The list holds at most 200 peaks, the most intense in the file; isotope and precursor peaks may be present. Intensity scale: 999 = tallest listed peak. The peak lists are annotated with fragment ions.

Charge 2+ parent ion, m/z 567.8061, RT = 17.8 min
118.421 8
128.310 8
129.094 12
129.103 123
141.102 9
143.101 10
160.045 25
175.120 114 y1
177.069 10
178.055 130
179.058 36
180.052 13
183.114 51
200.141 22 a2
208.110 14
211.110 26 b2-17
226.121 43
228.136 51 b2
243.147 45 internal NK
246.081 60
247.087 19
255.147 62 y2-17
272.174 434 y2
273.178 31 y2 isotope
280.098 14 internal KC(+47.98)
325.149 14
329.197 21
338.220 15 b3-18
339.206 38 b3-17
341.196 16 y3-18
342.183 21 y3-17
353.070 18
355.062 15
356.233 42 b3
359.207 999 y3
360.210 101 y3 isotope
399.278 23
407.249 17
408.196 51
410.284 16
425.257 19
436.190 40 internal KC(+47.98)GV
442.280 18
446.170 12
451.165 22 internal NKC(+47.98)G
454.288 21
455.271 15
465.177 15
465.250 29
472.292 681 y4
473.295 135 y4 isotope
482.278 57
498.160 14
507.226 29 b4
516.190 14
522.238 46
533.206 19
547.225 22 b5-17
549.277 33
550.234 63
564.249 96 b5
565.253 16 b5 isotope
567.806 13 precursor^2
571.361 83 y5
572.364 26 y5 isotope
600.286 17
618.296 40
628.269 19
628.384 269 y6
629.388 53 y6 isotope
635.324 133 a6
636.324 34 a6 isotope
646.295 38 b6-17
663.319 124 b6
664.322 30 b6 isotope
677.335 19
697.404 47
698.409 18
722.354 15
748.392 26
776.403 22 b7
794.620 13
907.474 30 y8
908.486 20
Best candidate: LNKC(+47.98)GVISPR
Match probability: 90%
Theoretical neutral mass: 1133.5863 Da
Share of listed intensity explained: 74%
From protein: Small ribosomal subunit protein uS8 (RPS15A, P62244)
Protein positions: 69-78
Neutral mass: 1133.598 Da
Order not fixed by the main ion series: L1-N2

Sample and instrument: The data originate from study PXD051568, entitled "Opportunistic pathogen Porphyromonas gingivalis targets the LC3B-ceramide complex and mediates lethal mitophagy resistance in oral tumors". The study's record names Porphyromonas gingivalis and Homo sapiens. Recorded for this sample: extract: in-gel tryptic digest. Peptides were produced with trypsin as the protease. Acquired on Orbitrap Fusion Lumos with HCD.